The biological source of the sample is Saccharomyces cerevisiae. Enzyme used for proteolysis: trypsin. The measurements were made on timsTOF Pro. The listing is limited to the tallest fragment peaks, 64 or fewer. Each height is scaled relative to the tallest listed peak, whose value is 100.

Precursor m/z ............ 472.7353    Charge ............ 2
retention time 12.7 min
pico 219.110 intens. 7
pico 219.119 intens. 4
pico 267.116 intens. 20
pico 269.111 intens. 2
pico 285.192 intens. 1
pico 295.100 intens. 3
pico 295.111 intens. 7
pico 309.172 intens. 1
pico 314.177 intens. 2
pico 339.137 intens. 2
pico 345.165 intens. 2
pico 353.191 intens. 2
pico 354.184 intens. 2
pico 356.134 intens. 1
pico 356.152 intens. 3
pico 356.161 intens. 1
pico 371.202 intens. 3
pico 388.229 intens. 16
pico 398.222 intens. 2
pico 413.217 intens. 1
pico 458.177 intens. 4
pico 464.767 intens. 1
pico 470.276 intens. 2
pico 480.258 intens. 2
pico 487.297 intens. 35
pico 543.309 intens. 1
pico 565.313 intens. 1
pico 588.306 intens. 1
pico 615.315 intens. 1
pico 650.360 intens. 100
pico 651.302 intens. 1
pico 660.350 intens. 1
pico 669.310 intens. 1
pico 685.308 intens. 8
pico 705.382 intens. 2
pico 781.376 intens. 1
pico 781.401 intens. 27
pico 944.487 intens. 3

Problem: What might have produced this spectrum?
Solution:
1) YMYVGGVR - very strong, 99%

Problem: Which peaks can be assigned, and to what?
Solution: {"267.116": "a2", "295.111": "b2", "371.202": "y4-17", "388.229": "y4", "458.177": "b3", "470.276": "y5-17", "487.297": "y5", "650.360": "y6", "781.401": "y7"}

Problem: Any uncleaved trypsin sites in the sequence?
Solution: Zero.

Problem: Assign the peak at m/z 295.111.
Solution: m/z 295.111 is identified as b2, representing the first 2 residues (YM), charge 1+.

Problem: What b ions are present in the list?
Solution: b2 and b3.